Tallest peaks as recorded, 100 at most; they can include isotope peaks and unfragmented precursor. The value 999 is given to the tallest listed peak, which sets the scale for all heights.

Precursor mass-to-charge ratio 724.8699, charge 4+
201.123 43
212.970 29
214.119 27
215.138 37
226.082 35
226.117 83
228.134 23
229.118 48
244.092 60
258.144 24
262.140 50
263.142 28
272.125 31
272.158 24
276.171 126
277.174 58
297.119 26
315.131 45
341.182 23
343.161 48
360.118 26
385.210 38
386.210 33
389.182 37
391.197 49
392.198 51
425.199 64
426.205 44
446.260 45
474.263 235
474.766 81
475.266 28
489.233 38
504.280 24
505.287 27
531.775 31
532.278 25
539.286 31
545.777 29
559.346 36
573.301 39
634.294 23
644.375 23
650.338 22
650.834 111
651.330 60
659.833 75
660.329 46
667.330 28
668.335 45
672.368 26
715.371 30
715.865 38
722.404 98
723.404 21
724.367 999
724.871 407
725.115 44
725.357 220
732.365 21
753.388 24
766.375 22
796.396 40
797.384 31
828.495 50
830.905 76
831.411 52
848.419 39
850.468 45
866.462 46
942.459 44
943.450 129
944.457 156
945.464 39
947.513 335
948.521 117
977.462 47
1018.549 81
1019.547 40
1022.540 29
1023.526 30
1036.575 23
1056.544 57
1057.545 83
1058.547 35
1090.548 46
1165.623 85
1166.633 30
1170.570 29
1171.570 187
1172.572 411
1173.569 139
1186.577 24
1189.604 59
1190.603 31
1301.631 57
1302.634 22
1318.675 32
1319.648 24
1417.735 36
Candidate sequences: {"TGLSLKDM[+15.9949]DLVEVNEAFAPQYLAVEK": "99%"}
Theoretical neutral mass: 2895.4576 Da
Mass error: -2.4 ppm
Intensity explained: 52%
Bond coverage: 15 of 25
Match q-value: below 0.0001
Source protein: 3-ketoacyl-CoA thiolase, mitochondrial (ACAA2, Q3T0R7)
Organism: Bos taurus
Observed mass: 2895.450 Da
Ions assigned:
201.123  int. LS
214.119  int. VN
226.082  int. NE-H2O
226.117  int. PQ
229.118  int. DL
244.092  int. NE
258.144  y2-H2O
272.158  b3
297.119  int. NEA-H2O
315.131  int. NEA
341.182  b4-H2O
343.161  int. EVN
389.182  int. PQY
446.260  y4
474.263  y8++
474.766  y8++ iso1
475.266  y8++ iso2
489.233  b9++
545.777  b10++
559.346  y5
573.301  int. PQYLA
650.834  b12-H2O++
651.330  b12-H2O++ iso1
659.833  b12++
660.329  b12++ iso1
672.368  int. PQYLAV
722.404  y6
723.404  y6 iso1
724.871  p++++
725.115  p++++ iso1
766.375  b14++
830.905  b15++
831.411  b15++ iso1
850.468  y7
947.513  y8
948.521  y8 iso1
977.462  b9
1018.549  y9
1019.547  y9 iso1
1090.548  b10
1165.623  y10
1166.633  y10 iso1
1172.572  b11-NH3
1173.569  b11-NH3 iso1
1189.604  b11
1190.603  b11 iso1
1301.631  b12-NH3
1302.634  b12-NH3 iso1
1318.675  b12
1417.735  b13
Probable second peptide in the scan: FKDIFQEIYDK [z=2] - y2 262.140, b2 276.171, b3 391.197, y3 425.199, b4 504.280, y5 667.330, y7 942.459, y9 1170.570

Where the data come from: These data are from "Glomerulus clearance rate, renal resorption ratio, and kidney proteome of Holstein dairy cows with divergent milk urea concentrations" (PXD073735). The sample analysed here came from Bos taurus. Digestion protease: trypsin. Measured on Q Exactive HF.